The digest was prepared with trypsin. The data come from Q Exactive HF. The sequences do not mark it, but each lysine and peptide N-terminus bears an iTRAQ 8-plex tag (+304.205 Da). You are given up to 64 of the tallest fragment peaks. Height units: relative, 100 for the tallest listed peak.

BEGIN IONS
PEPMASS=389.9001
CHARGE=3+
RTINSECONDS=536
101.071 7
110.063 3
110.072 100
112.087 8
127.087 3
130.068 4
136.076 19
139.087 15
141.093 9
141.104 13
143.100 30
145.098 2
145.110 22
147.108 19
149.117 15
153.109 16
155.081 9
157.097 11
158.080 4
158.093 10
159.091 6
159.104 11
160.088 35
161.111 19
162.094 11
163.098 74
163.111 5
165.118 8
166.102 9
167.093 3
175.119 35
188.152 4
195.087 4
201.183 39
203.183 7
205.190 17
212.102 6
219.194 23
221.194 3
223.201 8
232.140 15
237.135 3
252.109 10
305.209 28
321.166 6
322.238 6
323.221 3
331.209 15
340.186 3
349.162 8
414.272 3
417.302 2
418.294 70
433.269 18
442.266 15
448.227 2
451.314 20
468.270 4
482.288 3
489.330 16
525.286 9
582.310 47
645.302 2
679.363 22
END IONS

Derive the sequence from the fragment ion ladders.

Since the precursor at m/z 389.9001 has charge 3+, its neutral mass is 1166.678 Da.

Series: y; read from: C-terminus; start: water plus a proton (19.018):
y1 175.119: +156.101 = R
y2 232.140: +57.021 = G
y3 331.209: +99.069 = V
y4 468.270: +137.061 = H
y5 525.286: +57.016 = G
y6 582.310: +57.024 = G
y7 679.363: +97.053 = P
Last y ion to whole peptide (MH+): 488.32 = a gap consistent with A + L/I, after taking off the terminal +304.21

b ladder, read from the N-terminal end, beginning with a proton (1.007):
b1 418.294: +417.287 = L/I with the terminal +304.21
b2 489.330: +71.036 = A

Peptide matched to the spectrum: LAPGGHVGR, computed mass 1166.683 Da. These steps cannot tell L from I.

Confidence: 99%
Matched peaks: 110.072 imm(H), 112.087 imm(R-NH3), 158.093 y1-NH3, 175.119 y1, 212.102 internal-PGG, 232.140 y2, 252.109 internal-GGH, 331.209 y3, 340.186 y7++, 349.162 internal-PGGH, 418.294 b1, 448.227 internal-PGGHV, 468.270 y4, 489.330 b2, 525.286 y5, 582.310 y6, 679.363 y7